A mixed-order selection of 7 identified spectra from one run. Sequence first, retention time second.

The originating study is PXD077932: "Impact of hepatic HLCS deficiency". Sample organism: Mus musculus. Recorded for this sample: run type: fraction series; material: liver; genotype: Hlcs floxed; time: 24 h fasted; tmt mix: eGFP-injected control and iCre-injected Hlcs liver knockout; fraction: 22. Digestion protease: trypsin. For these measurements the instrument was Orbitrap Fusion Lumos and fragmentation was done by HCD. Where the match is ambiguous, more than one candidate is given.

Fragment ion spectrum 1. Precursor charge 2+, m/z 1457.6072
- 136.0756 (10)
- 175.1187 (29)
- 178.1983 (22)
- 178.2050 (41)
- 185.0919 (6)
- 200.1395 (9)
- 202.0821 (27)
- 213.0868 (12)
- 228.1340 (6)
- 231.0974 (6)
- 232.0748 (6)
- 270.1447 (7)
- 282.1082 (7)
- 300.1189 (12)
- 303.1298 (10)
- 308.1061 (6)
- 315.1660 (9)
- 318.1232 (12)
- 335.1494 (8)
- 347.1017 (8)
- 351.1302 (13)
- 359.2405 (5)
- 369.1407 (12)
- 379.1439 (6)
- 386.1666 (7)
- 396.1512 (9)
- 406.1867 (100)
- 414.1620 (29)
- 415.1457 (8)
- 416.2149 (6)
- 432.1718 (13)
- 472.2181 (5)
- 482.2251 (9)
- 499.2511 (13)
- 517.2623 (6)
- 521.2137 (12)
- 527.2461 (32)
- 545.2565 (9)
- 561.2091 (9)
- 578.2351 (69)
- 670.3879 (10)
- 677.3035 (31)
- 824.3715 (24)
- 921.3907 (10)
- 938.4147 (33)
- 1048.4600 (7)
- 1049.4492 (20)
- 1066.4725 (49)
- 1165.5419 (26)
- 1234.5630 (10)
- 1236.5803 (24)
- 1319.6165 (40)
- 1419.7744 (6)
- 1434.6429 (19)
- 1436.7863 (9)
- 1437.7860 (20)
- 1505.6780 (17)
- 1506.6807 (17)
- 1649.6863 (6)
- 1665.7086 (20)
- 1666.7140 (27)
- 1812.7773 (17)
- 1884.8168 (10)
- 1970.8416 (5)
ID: ETSNIYDGSAFC(+57.02)ADM(+15.99)AVQNFVGDAC(+57.02)R (confidence 99%)
Marked peaks:
136.08	Y immonium
175.12	y_1
200.14	internal NI-CO
202.08	internal SN
213.09	b_2-H2O
228.13	internal NI
231.10	b_2
232.07	internal C(+57.02)A
300.12	b_3-H2O
303.13	internal TSN
308.11	internal FC(+57.02)
315.17	internal SNI
335.15	y_2
347.10	internal C(+57.02)AD
379.14	internal AFC(+57.02)
406.19	y_3
414.16	b_4-H2O
415.15	b_4-NH3
416.21	internal TSNI
432.17	b_4
517.26	a_5
521.21	y_4
527.25	b_5-H2O
545.26	b_5
561.21	y_5-NH3
578.24	y_5
677.30	y_6
824.37	y_7
921.39	y_8-NH3
938.41	y_8
1048.46	y_9-H2O
1049.45	y_9-NH3
1066.47	y_9
1165.54	y_10
1236.58	y_11
1319.62	y_12-CH4SO
1434.64	y_13-CH4SO
1505.68	y_14-CH4SO
1506.68	y_14-CH4SO iso1
1665.71	y_15-CH4SO
1666.71	y_15-CH4SO iso1
1812.78	y_16-CH4SO
1970.84	y_18-CH4SO
Elution time: 67.4 minutes

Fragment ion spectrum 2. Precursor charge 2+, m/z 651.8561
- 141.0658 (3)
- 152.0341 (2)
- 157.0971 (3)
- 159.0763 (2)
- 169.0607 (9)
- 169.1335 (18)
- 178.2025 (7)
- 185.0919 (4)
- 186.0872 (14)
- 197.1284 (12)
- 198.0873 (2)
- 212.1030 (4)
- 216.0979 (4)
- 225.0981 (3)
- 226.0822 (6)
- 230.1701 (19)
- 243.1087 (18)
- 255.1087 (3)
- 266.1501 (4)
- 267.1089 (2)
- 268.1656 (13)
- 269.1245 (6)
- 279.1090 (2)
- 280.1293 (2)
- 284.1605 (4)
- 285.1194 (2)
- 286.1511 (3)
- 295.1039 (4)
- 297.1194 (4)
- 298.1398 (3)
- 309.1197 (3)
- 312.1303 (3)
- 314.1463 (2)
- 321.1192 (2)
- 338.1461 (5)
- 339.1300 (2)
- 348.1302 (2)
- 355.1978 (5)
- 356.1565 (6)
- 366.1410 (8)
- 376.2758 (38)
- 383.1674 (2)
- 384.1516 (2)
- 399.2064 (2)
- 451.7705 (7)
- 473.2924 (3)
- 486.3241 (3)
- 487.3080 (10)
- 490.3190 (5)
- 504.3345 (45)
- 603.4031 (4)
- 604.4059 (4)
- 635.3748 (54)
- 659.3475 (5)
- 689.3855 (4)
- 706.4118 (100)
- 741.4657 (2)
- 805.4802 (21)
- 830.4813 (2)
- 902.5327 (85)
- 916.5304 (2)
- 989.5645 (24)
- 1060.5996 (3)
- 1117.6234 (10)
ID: GQGASPVAMQK(+229.16) (confidence 99%)
Marked peaks:
141.07	internal AS-H2O
157.10	internal SP-CO
159.08	internal AS
169.06	b_2-NH3
169.13	internal PV-CO
185.09	internal SP
186.09	b_2
197.13	internal PV
198.09	internal GAS-H2O
216.10	internal GAS
225.10	b_3-H2O
226.08	b_3-NH3
230.17	cleaved tag
243.11	b_3
266.15	internal SPV-H2O
268.17	internal PVA
284.16	internal SPV
286.15	a_4
297.12	b_4-NH3
314.15	b_4
355.20	internal ASPV
376.28	y_1
383.17	b_5-H2O
384.15	b_5-NH3
399.21	internal PVAM
451.77	y_6(2+)
486.32	y_2-H2O
487.31	y_2-NH3
504.33	y_2
635.37	y_3
689.39	y_4-NH3
706.41	y_4
805.48	y_5
902.53	y_6
989.56	y_7
1060.60	y_8
1117.62	y_9
Elution time: 30.6 minutes

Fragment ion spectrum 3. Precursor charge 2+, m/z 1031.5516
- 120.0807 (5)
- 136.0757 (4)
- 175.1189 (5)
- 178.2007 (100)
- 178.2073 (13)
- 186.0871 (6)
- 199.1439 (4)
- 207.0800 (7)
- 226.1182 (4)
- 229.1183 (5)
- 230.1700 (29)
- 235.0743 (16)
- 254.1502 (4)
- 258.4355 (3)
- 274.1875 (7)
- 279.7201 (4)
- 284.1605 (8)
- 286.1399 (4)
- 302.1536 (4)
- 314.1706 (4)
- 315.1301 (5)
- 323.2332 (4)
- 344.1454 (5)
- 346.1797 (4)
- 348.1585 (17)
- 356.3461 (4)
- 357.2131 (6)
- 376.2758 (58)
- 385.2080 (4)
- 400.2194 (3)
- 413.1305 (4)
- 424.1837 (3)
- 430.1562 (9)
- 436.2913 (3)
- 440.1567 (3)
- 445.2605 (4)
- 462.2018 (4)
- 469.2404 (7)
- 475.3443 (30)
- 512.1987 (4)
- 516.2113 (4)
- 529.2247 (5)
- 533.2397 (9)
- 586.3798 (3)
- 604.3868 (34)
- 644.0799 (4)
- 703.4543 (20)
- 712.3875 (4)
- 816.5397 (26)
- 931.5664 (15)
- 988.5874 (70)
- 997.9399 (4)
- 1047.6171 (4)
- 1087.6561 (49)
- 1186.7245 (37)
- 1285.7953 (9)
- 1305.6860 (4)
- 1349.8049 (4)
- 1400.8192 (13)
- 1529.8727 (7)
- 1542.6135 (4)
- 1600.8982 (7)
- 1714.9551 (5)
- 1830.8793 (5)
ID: M(+15.99)SINAEDVVVGDLVEVK(+229.16) (confidence 99%)
Marked peaks:
186.09	internal NA
199.14	internal VV
207.08	a_2
229.12	internal DL
230.17	cleaved tag
235.07	b_2
284.16	b_3-CH4SO
286.14	internal GDL
314.17	internal DVV
315.13	internal NAE
344.15	internal EDV
348.16	b_3
376.28	y_1
385.21	internal VGDL
430.16	internal NAED
462.20	b_4
469.24	b_5-CH4SO
475.34	y_2
516.21	b_5-NH3
533.24	b_5
586.38	y_3-H2O
604.39	y_3
703.45	y_4
816.54	y_5
931.57	y_6
988.59	y_7
1087.66	y_8
1186.72	y_9
1285.80	y_10
1400.82	y_11
1529.87	y_12
1600.90	y_13
1714.96	y_14
Elution time: 67.4 minutes

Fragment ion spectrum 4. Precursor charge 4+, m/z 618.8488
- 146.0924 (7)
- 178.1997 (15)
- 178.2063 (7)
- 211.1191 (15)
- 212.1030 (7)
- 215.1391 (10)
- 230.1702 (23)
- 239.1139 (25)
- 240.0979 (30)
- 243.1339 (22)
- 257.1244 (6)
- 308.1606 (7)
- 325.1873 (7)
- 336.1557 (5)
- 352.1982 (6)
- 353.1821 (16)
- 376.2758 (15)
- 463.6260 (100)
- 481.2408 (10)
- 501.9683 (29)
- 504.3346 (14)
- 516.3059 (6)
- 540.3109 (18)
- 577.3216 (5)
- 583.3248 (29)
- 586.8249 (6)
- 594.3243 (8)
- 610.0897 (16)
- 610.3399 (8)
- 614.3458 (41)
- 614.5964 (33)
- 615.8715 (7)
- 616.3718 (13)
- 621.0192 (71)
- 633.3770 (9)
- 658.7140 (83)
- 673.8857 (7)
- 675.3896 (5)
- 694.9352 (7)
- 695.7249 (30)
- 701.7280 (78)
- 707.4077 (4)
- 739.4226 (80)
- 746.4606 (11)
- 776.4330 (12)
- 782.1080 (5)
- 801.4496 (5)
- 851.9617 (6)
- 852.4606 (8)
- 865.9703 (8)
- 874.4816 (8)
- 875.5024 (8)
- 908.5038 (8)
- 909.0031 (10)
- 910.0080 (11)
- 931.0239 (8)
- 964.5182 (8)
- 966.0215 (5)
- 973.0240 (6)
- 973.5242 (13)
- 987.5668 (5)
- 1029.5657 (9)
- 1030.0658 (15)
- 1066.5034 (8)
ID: QQLELLEDDK(+229.16)RELEQK(+229.16) (confidence 99%)
Marked peaks:
215.14	internal LE-CO
230.17	cleaved tag
239.11	b_2-H2O
240.10	b_2-NH3
243.13	internal LE
257.12	b_2
352.20	b_3-H2O
353.18	b_3-NH3
376.28	y_1
463.63	y_7(3+)
481.24	b_4-H2O
501.97	y_8(3+)
504.33	y_2
516.31	y_6(2+)
540.31	y_9(3+)
583.32	y_10(3+)
594.32	b_5-H2O
614.35	parent-H2O(4+)
614.60	parent-NH3(4+)
621.02	y_11(3+)
633.38	y_3
658.71	y_12(3+)
694.94	y_7(2+)
701.73	y_13(3+)
707.41	b_6-H2O
739.42	y_14(3+)
746.46	y_4
782.11	y_15(3+)
801.45	y_9-NH3(2+)
865.97	y_10-NH3(2+)
874.48	y_10(2+)
875.50	y_5
931.02	y_11(2+)
987.57	y_12(2+)
1066.50	b_9-H2O
Elution time: 59.1 minutes

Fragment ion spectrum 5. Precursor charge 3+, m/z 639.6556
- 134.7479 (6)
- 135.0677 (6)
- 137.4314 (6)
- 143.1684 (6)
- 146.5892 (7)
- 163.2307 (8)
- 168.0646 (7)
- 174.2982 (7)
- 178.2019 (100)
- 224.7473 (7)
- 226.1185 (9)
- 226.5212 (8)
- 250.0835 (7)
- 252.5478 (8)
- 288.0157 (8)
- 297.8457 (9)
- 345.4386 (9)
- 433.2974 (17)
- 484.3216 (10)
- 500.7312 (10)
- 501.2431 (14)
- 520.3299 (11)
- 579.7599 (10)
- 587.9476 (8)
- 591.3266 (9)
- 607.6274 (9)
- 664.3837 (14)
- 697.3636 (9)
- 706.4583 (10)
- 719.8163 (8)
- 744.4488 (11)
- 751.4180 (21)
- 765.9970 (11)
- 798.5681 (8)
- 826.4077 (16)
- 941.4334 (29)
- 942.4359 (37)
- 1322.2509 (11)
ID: AGSREPVEDPQSGSSGK(+229.16) (confidence 99%)
Marked peaks:
433.30	y_2
501.24	b_5
520.33	y_3
664.38	y_5
697.36	b_7
751.42	y_6
826.41	b_8
941.43	b_9
Elution time: 18.8 minutes

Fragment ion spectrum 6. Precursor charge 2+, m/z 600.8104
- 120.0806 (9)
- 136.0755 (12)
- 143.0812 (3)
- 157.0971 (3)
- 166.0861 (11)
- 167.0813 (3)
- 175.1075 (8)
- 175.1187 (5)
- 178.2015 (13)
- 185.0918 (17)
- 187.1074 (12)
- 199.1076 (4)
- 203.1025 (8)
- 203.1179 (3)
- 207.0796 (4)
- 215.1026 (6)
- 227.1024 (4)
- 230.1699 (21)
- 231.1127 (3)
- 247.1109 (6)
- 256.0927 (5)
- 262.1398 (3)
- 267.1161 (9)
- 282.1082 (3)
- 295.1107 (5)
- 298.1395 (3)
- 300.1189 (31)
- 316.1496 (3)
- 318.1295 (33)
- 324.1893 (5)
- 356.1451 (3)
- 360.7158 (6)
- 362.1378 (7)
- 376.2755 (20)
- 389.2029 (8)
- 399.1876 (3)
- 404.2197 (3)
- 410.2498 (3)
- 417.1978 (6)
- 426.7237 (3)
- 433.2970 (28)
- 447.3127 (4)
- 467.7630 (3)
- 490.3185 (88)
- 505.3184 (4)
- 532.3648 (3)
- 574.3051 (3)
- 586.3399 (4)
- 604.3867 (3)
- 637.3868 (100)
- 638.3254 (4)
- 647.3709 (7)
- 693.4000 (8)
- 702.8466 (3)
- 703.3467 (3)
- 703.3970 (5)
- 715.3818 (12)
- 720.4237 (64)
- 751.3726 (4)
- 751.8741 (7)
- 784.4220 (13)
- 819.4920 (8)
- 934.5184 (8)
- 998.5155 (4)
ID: TTDVM(+15.99)FGGK(+229.16) (confidence 99%)
Marked peaks:
120.08	F immonium
175.11	a_2
185.09	b_2-H2O
187.11	internal DV-CO
203.10	b_2
215.10	internal DV
230.17	cleaved tag
247.11	internal VM(+15.99)
267.12	internal M(+15.99)F-CO
295.11	internal M(+15.99)F
298.14	internal TDV-H2O
300.12	b_3-H2O
316.15	internal TDV
318.13	b_3
362.14	internal DVM(+15.99)
376.28	y_1
389.20	a_4
399.19	b_4-H2O
417.20	b_4
433.30	y_2
490.32	y_3
637.39	y_4
720.42	y_5-CH4SO
784.42	y_5
819.49	y_6-CH4SO
934.52	y_7-CH4SO
998.52	y_7
Elution time: 36.4 minutes

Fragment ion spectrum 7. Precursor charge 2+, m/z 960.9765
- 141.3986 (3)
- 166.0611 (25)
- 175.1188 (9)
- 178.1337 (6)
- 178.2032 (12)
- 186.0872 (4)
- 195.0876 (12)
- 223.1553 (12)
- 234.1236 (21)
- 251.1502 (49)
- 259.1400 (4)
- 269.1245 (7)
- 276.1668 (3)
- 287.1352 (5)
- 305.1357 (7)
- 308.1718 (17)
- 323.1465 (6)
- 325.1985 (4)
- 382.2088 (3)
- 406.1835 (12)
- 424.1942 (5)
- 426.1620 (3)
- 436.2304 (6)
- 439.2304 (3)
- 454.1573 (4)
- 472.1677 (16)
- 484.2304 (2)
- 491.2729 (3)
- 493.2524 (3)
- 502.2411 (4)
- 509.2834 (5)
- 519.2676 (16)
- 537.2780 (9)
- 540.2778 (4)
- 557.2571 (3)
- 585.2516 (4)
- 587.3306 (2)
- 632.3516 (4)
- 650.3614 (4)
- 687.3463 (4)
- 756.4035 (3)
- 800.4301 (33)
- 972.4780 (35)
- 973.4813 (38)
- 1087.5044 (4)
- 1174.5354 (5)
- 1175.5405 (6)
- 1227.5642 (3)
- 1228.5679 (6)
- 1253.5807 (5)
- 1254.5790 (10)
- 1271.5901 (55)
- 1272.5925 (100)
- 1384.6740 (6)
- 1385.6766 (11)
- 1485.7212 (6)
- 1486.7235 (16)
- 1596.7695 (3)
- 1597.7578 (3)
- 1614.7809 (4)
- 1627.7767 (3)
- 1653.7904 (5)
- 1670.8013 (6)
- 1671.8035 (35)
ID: IHGQTIPSDGDIFTYTR (confidence 99%)
Marked peaks:
175.12	y_1
186.09	internal GQ
195.09	internal HG
223.16	a_2
251.15	b_2
259.14	y_2-NH3
269.12	internal GQT-H2O
276.17	y_2
287.14	internal GQT
308.17	b_3
323.15	internal HGQ
424.19	internal HGQT
436.23	b_4
439.23	y_3
472.17	internal PSDGD
509.28	a_5
519.27	b_5-H2O
537.28	b_5
540.28	y_4
585.25	internal PSDGDI
632.35	b_6-H2O
650.36	b_6
687.35	y_5
800.43	y_6
972.48	y_8
973.48	y_8 iso1
1087.50	y_9
1174.54	y_10
1175.54	y_10 iso1
1253.58	y_11-H2O
1271.59	y_11
1384.67	y_12
1485.72	y_13
1627.78	b_15-H2O
1670.80	y_15
Elution time: 55.3 minutes